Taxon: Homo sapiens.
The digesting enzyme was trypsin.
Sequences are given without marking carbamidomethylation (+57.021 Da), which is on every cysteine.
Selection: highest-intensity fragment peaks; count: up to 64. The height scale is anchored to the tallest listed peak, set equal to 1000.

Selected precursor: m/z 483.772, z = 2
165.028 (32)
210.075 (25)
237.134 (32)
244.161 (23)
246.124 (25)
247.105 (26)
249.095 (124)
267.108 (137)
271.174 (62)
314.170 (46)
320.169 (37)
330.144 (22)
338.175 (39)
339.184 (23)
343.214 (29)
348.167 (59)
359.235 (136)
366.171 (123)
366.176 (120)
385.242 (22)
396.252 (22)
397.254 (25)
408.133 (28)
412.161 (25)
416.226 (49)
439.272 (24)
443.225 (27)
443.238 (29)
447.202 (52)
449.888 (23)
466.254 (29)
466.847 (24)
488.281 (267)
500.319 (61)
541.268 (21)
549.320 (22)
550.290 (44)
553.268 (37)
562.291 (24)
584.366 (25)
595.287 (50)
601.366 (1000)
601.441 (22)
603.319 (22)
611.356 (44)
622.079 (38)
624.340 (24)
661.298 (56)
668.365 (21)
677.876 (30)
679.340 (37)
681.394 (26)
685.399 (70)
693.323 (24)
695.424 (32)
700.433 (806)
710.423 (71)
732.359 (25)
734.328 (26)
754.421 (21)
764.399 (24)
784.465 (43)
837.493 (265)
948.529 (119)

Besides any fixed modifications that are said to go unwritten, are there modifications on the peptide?
No, there is none to report.

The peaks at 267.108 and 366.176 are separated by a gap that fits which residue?
A residue mass of 99.068, that of valine (V), matches the observed gap of 99.068.

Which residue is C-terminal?
R = arginine.

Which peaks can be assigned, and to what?
int. HV (237.134), b2-H2O (249.095), b2 (267.108), y2-NH3 (271.174), int. IEA (314.170), b3-H2O (348.167), y3 (359.235), b3 (366.176), y4 (488.281), y5 (601.366), b6 (679.340), y6 (700.433), y7 (837.493)

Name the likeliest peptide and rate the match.
EHVIEALR - near certain

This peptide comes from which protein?
Ribosomal protein uL16-like (RPL10L, Q96L21), residues 146 to 153 (shared; other genes: 1).

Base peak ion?
Ion: y5. m/z: 601.366. Corresponds to the last 5 residues (IEALR), charge 1+.